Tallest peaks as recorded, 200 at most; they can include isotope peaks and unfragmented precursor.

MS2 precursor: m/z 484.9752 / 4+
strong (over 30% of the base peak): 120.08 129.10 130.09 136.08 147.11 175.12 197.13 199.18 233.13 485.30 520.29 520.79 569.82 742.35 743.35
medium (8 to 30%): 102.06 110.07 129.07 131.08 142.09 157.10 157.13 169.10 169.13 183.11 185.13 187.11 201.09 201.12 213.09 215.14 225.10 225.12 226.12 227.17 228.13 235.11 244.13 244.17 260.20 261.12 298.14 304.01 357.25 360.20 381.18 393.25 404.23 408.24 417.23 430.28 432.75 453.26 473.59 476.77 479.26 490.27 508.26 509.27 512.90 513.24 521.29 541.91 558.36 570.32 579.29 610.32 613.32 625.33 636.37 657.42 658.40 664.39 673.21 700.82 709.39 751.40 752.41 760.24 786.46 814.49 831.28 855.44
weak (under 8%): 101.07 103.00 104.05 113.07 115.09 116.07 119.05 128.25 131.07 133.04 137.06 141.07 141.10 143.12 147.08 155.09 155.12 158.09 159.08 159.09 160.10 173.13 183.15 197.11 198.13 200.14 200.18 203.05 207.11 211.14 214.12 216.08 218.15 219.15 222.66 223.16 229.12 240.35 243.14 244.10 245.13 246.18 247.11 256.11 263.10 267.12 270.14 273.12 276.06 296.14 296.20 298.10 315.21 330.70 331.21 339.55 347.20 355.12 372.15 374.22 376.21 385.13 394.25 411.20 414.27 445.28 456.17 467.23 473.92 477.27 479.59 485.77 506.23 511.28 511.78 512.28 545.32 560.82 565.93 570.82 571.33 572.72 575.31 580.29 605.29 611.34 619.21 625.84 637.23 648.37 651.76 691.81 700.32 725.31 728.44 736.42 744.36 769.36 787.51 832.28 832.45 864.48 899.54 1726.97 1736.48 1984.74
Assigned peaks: 147.11 [y1], 246.18 [y2], 393.25 [y3], 197.13 [y3++], 636.37 [y5], 751.40 [y6], 376.21 [y6++], 864.48 [y7], 432.75 [y7++], 490.27 [y8++], 700.32 [y11++], 512.90 [y12+++], 541.91 [y13+++], 243.14 [b2], 129.10 [y1-H2O], 130.09 [y1-NH3], 691.81 [y11-NH3++], 225.12 [b2-H2O], 102.06 [a1], 215.14 [a2], 296.14 [int ASH], 385.13 [int SHC(+57.02)], 456.17 [int ASHC(+57.02)], 506.23 [int DKDF], 104.05 [Imm-M], 110.07 [Imm-H], 120.08 [Imm-F], 133.04 [Imm-C(cam)], 513.24 [y12+++ isotope], 700.82 [y11++ isotope]
Putative peptide: ELASHC(+57.02)MEDIDKDFVK (firm, 99%)
Mods: carbamidomethylation on C6 | Elemental formula: C82H129N21O29S2 | Monoisotopic mass: 1935.8706 Da | Error: +0.5 ppm | Intensity explained: 23% | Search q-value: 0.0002 | Protein match: 3-isopropylmalate dehydratase small subunit (leuD, A0ABN0B9L5) | Position in protein: 46-61 | Observed mass: 1935.872 Da | Order not shown by the fragments: E1-L2, C6-E8, K12-D13

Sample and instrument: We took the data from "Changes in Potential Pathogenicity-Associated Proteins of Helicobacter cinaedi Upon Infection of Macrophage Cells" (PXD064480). The sample was sourced from Helicobacter cinaedi CCUG 18818 = ATCC BAA-847. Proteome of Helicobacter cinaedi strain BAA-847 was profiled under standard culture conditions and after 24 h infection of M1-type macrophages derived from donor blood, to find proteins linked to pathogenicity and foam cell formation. Sample conditions: strain: ATCC BAA-847. The sample was digested using trypsin. Source instrument: Q Exactive HF.